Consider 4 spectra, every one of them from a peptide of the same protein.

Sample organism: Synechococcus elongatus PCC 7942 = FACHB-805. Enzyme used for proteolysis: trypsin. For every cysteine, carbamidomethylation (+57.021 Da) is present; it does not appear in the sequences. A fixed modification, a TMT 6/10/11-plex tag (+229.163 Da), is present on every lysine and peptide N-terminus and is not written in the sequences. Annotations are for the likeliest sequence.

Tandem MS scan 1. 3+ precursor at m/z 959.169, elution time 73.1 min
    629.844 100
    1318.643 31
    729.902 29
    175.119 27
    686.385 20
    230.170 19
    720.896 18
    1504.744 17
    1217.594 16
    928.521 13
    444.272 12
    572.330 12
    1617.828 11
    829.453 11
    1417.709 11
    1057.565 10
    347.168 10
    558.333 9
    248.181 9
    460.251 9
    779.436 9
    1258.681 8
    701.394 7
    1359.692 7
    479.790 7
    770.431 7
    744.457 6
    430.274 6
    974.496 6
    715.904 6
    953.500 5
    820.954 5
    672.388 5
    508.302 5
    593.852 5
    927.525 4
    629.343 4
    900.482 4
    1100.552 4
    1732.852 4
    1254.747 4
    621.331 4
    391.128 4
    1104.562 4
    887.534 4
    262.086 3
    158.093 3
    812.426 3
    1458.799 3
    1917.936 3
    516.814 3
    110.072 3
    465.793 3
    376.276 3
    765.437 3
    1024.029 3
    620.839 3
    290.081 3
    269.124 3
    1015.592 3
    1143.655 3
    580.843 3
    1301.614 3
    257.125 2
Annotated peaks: 629.844 = b8 2+, 1318.643 = y11, 729.902 = b10 2+, 175.119 = y1, 686.385 = b9 2+, 230.170 = whole tag, 720.896 = b10-H2O 2+, 1504.744 = y13, 1217.594 = y10, 928.521 = y8, 444.272 = b4 2+, 572.330 = b7 2+, 1617.828 = y14, 829.453 = y7, 1417.709 = y12, 1057.565 = y9, 347.168 = y3, 460.251 = y4, 779.436 = b11 2+, 1258.681 = b8, 701.394 = y6, 479.790 = b5 2+, 770.431 = b11-H2O 2+, 974.496 = b14 2+, 953.500 = prec-NH3 3+, 820.954 = b12-H2O 2+, 672.388 = internal KNEA, 508.302 = b6 2+, 1732.852 = y15, 621.331 = b8-NH3 2+, 391.128 = internal TCE, 887.534 = b4, 262.086 = internal TC, 158.093 = y1-NH3, 812.426 = y7-NH3, 1458.799 = b10, 1917.936 = y17, 1024.029 = b15 2+, 620.839 = b8-H2O 2+, 290.081 = internal CE, 1015.592 = b6, 1143.655 = b7, 1301.614 = y11-NH3, 257.125 = internal QQ
Plausible peptides:
#1 GKNEAGQDLSVTCEVQQLLGDR - very high

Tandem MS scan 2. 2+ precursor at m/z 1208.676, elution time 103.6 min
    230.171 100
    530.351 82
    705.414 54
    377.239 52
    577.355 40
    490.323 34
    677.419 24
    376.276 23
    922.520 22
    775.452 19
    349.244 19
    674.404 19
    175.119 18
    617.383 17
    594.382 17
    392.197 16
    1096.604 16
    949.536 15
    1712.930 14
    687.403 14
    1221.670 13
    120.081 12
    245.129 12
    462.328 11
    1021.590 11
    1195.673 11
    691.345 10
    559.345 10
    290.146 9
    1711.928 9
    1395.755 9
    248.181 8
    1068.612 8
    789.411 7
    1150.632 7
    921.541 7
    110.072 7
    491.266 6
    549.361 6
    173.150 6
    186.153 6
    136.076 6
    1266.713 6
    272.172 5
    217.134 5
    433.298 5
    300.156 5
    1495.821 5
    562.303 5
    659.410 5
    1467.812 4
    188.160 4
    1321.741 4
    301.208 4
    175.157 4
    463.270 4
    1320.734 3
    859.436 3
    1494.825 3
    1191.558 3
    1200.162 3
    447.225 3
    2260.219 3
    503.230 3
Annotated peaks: 230.171 = whole tag, 530.351 = y3, 705.414 = b4, 377.239 = b1, 577.355 = b3, 490.323 = b2, 677.419 = a4, 376.276 = y1, 922.520 = y7, 775.452 = y6, 349.244 = a1, 674.404 = y5, 617.383 = y4, 392.197 = internal PFF, 1096.604 = b7, 949.536 = b6, 1712.930 = y14 13C, 687.403 = b4-H2O, 1221.670 = y10, 120.081 = imm F, 245.129 = internal PF, 462.328 = a2, 1021.590 = y8, 1195.673 = b8, 691.345 = internal PFFVAE, 559.345 = b3-H2O, 1711.928 = y14, 1395.755 = b10, 1068.612 = a7, 1150.632 = y9, 921.541 = a6, 491.266 = internal PFFV, 549.361 = a3, 1266.713 = b9, 217.134 = internal PF-CO, 433.298 = y2, 300.156 = internal VAE, 1495.821 = b11 13C, 562.303 = internal PFFVA, 1467.812 = y12, 1321.741 = y11 13C, 1320.734 = y11, 1494.825 = b11, 1200.162 = prec-NH3 2+, 447.225 = internal FVAE
Plausible peptides:
#1 FLSQPFFVAEVFTGSPGK - very high

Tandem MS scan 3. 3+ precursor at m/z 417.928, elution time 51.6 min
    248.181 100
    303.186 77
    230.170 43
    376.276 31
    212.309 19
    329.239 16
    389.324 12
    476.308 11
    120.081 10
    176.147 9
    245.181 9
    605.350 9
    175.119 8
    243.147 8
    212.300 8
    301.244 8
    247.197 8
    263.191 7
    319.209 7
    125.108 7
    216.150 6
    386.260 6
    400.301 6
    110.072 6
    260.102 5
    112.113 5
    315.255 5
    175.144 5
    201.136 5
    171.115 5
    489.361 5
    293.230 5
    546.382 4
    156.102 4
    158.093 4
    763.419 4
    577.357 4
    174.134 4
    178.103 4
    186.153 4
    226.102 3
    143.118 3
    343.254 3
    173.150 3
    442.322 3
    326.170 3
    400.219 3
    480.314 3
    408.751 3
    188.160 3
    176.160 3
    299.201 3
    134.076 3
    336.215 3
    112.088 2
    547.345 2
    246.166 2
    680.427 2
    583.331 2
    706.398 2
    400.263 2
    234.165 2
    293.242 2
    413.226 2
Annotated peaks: 230.170 = whole tag, 376.276 = y1, 329.239 = b1, 476.308 = b2, 120.081 = imm F, 245.181 = y2 2+, 605.350 = b3, 301.244 = a1, 489.361 = y2, 546.382 = y3, 763.419 = b5, 577.357 = a3, 706.398 = b4
Plausible peptides:
#1 VFETGIK - very high

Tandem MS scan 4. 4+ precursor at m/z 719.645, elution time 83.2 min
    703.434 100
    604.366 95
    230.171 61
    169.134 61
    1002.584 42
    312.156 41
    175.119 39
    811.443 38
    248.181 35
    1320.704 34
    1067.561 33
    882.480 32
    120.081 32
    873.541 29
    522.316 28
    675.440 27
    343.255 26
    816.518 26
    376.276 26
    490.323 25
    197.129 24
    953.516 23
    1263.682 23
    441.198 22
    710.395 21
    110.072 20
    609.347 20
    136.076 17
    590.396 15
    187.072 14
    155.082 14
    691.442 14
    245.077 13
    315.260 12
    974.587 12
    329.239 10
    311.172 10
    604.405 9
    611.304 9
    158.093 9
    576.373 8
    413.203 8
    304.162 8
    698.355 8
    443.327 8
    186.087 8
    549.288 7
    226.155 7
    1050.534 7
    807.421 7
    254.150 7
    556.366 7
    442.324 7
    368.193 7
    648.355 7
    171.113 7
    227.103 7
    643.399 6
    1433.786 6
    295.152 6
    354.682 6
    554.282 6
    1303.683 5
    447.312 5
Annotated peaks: 703.434 = b4, 604.366 = b3, 230.171 = whole tag, 169.134 = internal PV-CO, 1002.584 = b7, 312.156 = internal PVD, 175.119 = y1, 811.443 = y7, 1320.704 = y13, 1067.561 = y10, 882.480 = y8, 120.081 = imm F, 873.541 = b6, 522.316 = y4, 675.440 = a4, 343.255 = b1, 816.518 = b5, 490.323 = b2, 197.129 = internal PV, 953.516 = y9, 1263.682 = y12, 441.198 = internal EPVD, 710.395 = y6, 110.072 = imm H, 609.347 = y5, 187.072 = internal GE, 155.082 = internal GP, 245.077 = internal DE, 315.260 = a1, 974.587 = a7, 311.172 = internal PVN, 611.304 = internal PVDELG, 158.093 = y1-NH3, 576.373 = a3, 186.087 = internal NA, 1050.534 = y10-NH3, 254.150 = internal GPV, 368.193 = internal GPVN, 171.113 = internal LG, 227.103 = internal EP, 1433.786 = y14, 295.152 = y2-NH3, 554.282 = internal PVDEL, 1303.683 = y13-NH3
Plausible peptides:
#1 IFNVLGEPVDELGPVNAATTSPIHR - very high

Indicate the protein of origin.
ATP synthase subunit beta (atpD, Q31KS4).

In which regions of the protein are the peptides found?
GKNEAGQDLSVTCEVQQLLGDR (41-62), IFNVLGEPVDELGPVNAATTSPIHR (100-124), VFETGIK (138-144), FLSQPFFVAEVFTGSPGK (420-437).

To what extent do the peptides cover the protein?
The protein has 484 residues and they cover 72 of them (15%).